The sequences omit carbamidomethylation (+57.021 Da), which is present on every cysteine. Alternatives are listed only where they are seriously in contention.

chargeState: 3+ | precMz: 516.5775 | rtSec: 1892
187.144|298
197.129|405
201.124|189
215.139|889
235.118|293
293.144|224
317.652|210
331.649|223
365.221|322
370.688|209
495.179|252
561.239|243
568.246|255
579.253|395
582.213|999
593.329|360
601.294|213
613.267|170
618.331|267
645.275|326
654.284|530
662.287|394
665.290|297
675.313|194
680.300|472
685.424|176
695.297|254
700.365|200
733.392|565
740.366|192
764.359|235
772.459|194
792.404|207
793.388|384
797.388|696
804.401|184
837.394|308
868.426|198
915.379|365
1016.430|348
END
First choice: HPE(me)SNTAGM(ox)DIFAK (prob. 85%); else anything else (prob. 15%)
Chemical formula: C66H102N18O23S
Calculated mass: 1546.7086 Da
Matched intensity: 36%
Cleavages seen: 7 of 13
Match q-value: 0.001
Protein's organism: Homo sapiens
Measured neutral mass: 1546.711 Da
Peak labels: 365.221 y3, 593.329 y5, 740.366 y6, 370.688 y6++, 797.388 y7, 868.426 y8, 235.118 b2, 579.253 b5, 680.300 b6, 201.124 y2-NH3, 733.392 y7-CH4SO, 561.239 b5-H2O, 662.287 b6-H2O, 331.649 b6-H2O++

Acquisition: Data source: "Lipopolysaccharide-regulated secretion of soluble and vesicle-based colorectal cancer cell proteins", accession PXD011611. Origin (species): Homo sapiens. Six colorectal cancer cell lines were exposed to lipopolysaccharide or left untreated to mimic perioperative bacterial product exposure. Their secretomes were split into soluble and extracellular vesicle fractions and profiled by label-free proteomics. Digested with trypsin. Instrument: Q Exactive; fragmentation: HCD.